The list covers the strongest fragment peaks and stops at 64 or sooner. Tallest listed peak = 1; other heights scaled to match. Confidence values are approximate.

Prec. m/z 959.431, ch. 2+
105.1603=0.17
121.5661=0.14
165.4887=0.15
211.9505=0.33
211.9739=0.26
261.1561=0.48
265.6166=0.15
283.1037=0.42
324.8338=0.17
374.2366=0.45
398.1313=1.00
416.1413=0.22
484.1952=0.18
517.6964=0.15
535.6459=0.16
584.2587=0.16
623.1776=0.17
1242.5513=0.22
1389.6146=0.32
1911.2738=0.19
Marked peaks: 261.1561 -> y2 +NK, 374.2366 -> y3 +I, 1242.5513 -> y11, 1389.6146 -> y12 +F, 416.1413 -> b4, 283.1037 -> b3-18, 398.1313 -> b4-18
Candidate peptides:
#1 EGNDLFYEMSDSGVINK: probable
Chemical formula: C82H124N20O31S
Monoisotopic mass: 1916.8462 Da
Matched intensity: 57%
Bond coverage: 5 of 16
Observed mass: 1916.847 Da
Residues the ladder does not order: E1-D4, Y7-V14, N16-K17

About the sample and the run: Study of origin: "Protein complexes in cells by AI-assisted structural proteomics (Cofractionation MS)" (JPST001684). Organism: Bacillus subtilis subsp. subtilis str. 168. Conditions of this sample: strain: 168. The proteins were cleaved with trypsin. Acquisition instrument: Q Exactive.